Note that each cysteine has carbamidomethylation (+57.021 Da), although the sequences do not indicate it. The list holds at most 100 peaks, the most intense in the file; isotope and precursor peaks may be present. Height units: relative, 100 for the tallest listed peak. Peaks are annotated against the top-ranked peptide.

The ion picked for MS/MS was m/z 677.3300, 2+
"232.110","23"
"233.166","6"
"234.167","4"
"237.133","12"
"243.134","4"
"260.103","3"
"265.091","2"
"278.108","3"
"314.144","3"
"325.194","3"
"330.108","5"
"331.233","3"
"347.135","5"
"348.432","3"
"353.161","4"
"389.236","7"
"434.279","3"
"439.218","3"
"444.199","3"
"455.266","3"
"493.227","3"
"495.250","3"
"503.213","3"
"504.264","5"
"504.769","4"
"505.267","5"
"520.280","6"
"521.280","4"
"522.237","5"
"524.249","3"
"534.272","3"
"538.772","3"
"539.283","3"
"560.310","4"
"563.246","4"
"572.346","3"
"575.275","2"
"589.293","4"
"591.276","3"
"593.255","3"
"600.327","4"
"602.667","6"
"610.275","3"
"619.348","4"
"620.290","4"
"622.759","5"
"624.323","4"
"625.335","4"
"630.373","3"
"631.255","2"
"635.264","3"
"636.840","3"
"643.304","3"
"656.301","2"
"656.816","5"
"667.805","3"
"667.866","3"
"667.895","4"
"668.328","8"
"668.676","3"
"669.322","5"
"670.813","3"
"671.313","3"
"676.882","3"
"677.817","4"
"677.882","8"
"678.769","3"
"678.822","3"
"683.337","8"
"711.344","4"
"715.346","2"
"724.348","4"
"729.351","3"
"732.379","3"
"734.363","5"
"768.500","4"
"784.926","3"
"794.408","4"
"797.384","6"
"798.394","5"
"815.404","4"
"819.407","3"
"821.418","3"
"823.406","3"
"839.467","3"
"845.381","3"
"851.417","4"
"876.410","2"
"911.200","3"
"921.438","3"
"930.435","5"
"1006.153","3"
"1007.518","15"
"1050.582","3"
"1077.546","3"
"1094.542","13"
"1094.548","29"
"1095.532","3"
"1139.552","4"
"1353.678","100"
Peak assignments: a2 232.110 | b2 260.103 | b3 347.135 | y3 389.236 | b4 444.199 | y8-H2O^2 495.250 | y8^2 504.264 | y8^2 isotope 504.769 | y8^2 2nd isotope 505.267 | y4 520.280 | y4 isotope 521.280 | int(INYM) 522.237 | y9-H2O^2 538.772 | precursor-H2O^2 668.328 | b6 671.313 | y5 683.337 | y6 797.384 | y6 isotope 798.394 | y8 1007.518 | y9-NH3 1077.546 | y9 1094.548
Best hit: CVSPINYMLEK (prob. 99%)
Modified residues: only the fixed ones; Elemental formula: C59H96N14O18S2; Calculated monoisotopic mass: 1352.6468 Da; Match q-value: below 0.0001; Protein: Biogenesis of lysosome-related organelles complex 1 subunit BLS1 (BLS1, Q06071); Protein's organism: Saccharomyces cerevisiae; Precursor neutral mass: 1352.645 Da

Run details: Species of origin: Saccharomyces cerevisiae. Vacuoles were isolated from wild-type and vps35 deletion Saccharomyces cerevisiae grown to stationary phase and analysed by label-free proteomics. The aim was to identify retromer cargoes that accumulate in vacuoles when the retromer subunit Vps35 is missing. Digestion was done with trypsin. The instrument used was timsTOF Pro.